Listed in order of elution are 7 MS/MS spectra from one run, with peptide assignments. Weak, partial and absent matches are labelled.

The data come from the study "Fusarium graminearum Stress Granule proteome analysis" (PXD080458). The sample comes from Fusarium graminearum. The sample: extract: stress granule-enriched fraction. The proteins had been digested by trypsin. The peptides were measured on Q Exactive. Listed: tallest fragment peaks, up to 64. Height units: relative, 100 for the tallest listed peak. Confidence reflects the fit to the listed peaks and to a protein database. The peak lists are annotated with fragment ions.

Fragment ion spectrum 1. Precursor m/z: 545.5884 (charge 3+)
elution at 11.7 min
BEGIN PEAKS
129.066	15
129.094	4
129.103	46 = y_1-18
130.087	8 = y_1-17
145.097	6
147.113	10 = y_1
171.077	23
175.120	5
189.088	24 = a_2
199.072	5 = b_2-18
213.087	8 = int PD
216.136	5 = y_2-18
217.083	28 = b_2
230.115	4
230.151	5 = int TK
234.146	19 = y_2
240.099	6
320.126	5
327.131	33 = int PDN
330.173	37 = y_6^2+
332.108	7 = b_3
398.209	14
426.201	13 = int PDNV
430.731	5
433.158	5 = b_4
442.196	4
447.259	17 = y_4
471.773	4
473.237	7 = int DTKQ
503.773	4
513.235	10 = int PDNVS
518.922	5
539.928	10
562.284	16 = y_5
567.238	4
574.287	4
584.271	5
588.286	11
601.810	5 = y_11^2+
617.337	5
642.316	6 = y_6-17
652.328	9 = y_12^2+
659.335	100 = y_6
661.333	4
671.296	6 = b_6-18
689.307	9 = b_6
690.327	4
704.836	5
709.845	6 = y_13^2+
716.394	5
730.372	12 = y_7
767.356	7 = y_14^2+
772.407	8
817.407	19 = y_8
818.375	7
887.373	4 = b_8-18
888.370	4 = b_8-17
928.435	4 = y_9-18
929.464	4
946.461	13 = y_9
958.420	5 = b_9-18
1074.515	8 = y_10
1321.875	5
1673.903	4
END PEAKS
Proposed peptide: TDDTKQESAPDNVSK
Chance of being right: 0.99
Mods: none
Explained intensity: 73%
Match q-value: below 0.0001
Organism: Gibberella zeae

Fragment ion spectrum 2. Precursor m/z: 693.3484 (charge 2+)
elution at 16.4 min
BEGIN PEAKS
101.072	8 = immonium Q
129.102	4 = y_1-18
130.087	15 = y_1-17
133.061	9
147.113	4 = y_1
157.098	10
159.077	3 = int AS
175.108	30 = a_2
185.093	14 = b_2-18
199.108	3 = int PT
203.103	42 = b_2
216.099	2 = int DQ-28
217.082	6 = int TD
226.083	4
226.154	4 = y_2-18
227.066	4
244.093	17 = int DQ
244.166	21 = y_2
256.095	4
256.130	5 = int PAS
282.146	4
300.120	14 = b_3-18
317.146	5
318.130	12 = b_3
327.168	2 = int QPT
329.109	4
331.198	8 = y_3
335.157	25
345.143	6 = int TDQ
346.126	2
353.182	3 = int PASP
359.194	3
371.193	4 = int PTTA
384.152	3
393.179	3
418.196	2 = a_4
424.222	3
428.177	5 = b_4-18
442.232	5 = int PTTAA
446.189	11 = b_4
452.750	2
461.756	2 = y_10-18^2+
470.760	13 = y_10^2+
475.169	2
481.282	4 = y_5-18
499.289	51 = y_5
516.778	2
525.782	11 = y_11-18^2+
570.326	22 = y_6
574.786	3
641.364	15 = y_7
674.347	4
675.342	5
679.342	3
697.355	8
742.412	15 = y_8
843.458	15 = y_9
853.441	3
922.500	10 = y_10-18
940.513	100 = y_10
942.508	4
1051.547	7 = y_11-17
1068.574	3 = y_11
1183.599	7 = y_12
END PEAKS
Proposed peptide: TTDQPTTAAPASPK
Chance of being right: 0.99
Mods: none
Explained intensity: 82%
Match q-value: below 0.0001

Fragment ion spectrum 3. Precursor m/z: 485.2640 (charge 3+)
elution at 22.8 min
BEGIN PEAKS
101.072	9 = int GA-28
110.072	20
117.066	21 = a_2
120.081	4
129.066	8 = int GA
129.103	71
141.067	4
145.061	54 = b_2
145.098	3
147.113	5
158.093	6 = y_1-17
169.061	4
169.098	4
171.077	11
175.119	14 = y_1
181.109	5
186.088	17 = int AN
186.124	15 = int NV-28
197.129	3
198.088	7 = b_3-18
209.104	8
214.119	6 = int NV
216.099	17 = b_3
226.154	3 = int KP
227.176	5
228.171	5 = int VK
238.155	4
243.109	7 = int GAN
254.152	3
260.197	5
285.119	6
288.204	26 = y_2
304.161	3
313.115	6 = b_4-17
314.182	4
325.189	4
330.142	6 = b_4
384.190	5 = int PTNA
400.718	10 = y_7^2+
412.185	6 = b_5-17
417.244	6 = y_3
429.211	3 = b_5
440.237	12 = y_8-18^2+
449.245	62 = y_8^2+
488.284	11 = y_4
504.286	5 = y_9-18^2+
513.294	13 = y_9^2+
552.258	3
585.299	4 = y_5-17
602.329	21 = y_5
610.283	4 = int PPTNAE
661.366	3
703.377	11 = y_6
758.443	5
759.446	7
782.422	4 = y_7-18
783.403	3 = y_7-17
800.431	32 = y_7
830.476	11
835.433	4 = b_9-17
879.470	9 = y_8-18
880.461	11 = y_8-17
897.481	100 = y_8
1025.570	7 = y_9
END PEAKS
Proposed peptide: SGANVKPPTNAEIR
Chance of being right: 0.99
Mods: none
Explained intensity: 73%
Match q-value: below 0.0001

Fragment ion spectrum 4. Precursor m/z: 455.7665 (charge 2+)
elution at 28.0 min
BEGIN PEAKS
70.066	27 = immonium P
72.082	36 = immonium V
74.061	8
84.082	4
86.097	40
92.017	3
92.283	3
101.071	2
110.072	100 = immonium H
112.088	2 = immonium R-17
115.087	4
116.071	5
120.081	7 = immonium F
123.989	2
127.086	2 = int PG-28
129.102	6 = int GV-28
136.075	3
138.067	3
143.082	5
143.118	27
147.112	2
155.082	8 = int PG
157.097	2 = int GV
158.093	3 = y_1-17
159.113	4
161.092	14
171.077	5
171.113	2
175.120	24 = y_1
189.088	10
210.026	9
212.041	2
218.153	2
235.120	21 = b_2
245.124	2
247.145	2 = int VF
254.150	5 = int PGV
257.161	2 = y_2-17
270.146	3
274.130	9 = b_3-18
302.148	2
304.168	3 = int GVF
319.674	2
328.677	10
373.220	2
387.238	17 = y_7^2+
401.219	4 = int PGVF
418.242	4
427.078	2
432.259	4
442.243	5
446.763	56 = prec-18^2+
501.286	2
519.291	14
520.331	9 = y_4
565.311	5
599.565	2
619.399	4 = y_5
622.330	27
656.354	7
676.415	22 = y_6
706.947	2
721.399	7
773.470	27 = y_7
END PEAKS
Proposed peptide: HPGVFVVR
Chance of being right: 0.99
Mods: none
Explained intensity: 61%
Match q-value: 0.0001
Organism: Gibberella zeae

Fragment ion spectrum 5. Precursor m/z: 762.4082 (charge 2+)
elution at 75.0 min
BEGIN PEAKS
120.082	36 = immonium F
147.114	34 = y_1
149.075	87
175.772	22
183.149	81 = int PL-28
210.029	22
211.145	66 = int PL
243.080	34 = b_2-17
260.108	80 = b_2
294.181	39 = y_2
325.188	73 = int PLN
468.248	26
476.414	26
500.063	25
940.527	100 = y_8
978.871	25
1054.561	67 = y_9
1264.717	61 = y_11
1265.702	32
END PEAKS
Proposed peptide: MQPLNPFLAAFFK
Chance of being right: 0.90
Mods: none
Explained intensity: 72%
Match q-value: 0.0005
Organism: Gibberella zeae

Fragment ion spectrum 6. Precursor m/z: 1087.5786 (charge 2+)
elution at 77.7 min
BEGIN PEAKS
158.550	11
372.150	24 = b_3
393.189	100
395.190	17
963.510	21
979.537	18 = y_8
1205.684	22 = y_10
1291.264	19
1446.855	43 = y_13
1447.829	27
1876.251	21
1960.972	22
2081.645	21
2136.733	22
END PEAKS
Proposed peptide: NQEAGDIAGLILENTFLSIR
Chance of being right: 0.60

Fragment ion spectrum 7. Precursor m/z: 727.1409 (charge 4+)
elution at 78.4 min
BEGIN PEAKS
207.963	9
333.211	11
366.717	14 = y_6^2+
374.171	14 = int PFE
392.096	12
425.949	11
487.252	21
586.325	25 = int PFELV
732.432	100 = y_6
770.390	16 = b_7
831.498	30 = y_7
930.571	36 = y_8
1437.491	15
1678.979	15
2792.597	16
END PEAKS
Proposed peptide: MNQPLSVLTGATAGATESFVVVPFELVK
Chance of being right: 0.60